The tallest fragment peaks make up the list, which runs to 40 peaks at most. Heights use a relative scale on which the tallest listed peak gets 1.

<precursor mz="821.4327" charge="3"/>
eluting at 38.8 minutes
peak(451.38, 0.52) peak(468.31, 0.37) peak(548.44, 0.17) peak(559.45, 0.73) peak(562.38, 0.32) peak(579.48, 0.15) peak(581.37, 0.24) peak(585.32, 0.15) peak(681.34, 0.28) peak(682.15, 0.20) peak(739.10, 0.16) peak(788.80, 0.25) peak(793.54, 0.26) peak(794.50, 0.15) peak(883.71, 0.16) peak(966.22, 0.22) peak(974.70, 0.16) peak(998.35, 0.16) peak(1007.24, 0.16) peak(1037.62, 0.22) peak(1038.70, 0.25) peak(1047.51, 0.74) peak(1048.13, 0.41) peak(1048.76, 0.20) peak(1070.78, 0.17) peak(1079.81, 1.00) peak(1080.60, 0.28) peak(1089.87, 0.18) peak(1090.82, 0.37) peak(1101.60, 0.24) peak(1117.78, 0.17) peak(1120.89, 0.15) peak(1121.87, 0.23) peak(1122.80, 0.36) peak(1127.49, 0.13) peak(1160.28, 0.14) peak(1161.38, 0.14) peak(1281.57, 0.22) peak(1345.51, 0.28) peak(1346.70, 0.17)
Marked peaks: 451.38 y1, 883.71 y2, 1117.78 y4, 559.45 y4^2, 681.34 y6^2, 739.10 y7^2, 998.35 y11^2, 468.31 b1, 581.37 b2, 1101.60 b6, 1345.51 b8, 1346.70 b8 isotope
Suggested sequence: [iTRAQ8plex]-YLM[Oxidation]EEDEDAYK[iTRAQ8plex]K[iTRAQ8plex]
How sure: high, 99%
Close rivals: none
Elemental formula: C88[13C]21H172N23[15N]3O35S
Intensity explained: 32%
Backbone bonds with an ion: 7 of 11
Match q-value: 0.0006
Measured neutral mass: 2461.276 Da
Residues whose order the peaks leave open: M3-E5, E7-D8, A9-Y10

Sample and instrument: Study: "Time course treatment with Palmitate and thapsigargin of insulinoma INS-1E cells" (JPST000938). The sample material stems from Rattus rattus. Experimental condition: material: INS-1E insulinoma cells; strain: INS-1E. The protease here was trypsin. Mass spectrometer LTQ Orbitrap Velos, fragmentation CID. Fragment m/z values are accurate only to about 0.5.